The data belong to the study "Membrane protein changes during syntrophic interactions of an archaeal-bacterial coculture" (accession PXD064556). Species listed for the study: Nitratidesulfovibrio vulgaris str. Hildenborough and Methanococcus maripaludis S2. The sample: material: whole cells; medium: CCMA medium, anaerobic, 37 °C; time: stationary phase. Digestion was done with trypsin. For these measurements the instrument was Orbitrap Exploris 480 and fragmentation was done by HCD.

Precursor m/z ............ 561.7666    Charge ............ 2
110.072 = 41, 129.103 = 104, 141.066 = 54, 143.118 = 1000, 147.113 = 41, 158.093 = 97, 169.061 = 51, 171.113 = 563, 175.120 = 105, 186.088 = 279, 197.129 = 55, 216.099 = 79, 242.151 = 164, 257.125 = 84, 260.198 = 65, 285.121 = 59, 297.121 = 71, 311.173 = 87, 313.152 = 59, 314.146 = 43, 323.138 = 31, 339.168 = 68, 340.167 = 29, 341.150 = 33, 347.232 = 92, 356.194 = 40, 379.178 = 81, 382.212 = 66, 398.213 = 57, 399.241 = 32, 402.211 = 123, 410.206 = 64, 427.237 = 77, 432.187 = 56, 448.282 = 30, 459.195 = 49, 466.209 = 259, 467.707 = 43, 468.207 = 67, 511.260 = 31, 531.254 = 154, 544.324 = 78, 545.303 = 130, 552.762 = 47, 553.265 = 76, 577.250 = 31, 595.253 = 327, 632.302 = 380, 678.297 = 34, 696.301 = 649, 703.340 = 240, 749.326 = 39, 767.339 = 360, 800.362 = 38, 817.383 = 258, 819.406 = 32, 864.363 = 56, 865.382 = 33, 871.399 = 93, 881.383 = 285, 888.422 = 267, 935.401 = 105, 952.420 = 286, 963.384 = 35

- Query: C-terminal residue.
  R (arginine).

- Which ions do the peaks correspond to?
  175.120 y1, 379.178 y3, 466.209 y4, 595.253 y5, 696.301 y6, 767.339 y7, 881.383 y8, 952.420 y9, 171.113 b2, 242.151 b3, 356.194 b4, 158.093 y1-NH3, 402.211 y4-CH4SO, 531.254 y5-CH4SO, 632.302 y6-CH4SO, 678.297 y6-H2O, 703.340 y7-CH4SO, 749.326 y7-H2O, 817.383 y8-CH4SO, 864.363 y8-NH3, 432.187 y8-H2O²⁺, 888.422 y9-CH4SO, 935.401 y9-NH3, 467.707 y9-H2O²⁺, 339.168 b4-NH3, 410.206 b5-NH3, 143.118 a2, 552.762 prec-H2O²⁺, 186.088 int(AN), 257.125 int(ANA)

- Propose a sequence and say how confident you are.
  * GIANATESGM(+15.99)R - 99%

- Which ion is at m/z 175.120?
  That's y1 at m/z 175.120, in other words the last residue (R), charge 1+.

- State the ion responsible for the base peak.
  The ion a2 gives the peak at m/z 143.118; it corresponds to the first 2 residues (GI), charge 1+, minus CO.